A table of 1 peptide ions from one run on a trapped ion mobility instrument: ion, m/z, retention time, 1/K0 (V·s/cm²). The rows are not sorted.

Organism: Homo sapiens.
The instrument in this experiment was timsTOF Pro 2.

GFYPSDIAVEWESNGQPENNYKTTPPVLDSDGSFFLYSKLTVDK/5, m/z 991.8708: 46.4 min, 1/K0 1.276